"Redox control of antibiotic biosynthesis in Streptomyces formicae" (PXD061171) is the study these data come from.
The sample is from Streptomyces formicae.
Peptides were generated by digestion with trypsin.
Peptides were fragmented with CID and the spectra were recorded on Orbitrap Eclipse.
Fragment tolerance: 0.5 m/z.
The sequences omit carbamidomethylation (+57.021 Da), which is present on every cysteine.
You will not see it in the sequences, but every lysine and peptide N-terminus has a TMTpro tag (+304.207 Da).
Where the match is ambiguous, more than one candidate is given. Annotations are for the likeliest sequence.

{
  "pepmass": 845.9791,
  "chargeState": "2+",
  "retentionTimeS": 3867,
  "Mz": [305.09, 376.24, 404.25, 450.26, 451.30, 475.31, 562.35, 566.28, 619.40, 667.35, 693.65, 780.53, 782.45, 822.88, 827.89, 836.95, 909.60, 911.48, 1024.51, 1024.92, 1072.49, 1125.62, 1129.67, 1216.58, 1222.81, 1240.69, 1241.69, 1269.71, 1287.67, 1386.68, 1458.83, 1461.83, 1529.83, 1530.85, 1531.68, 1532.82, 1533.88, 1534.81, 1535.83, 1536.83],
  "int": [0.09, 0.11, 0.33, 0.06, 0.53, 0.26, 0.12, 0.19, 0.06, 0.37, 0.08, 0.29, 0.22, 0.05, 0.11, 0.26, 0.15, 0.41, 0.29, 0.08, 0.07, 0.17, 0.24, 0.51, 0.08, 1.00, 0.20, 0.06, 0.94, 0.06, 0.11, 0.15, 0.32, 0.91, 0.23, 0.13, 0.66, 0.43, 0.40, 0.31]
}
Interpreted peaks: 451.30 = y1 +K; 566.28 = y2 +D; 667.35 = y3 +T; 780.53 = y4 +L; 909.60 = y5 +E; 1072.49 = y6 +Y; 1129.67 = y7 +G; 1216.58 = y8 +S; 1287.67 = y9 +A; 404.25 = b1 +V; 475.31 = b2 +A; 562.35 = b3 +S; 619.40 = b4 +G; 782.45 = b5 +Y; 911.48 = b6 +E; 1024.51 = b7 +L; 1125.62 = b8 +T; 1240.69 = b9 +D; 1269.71 = y9-H2O; 1222.81 = b9-H2O; 376.24 = a1; 836.95 = p-H2O 2+; 1241.69 = b9 isotope
Suggested sequence: VASGYELTDK (confident)
Modifications: only the fixed ones
Calculated mass: 1689.9434 Da
Mass error: +0.1 ppm
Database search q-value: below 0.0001
Protein match: Neutral metalloproteinase (KY5_0630c, A0A291Q2C1)
Organism: Streptomyces formicae
Observed mass: 1689.944 Da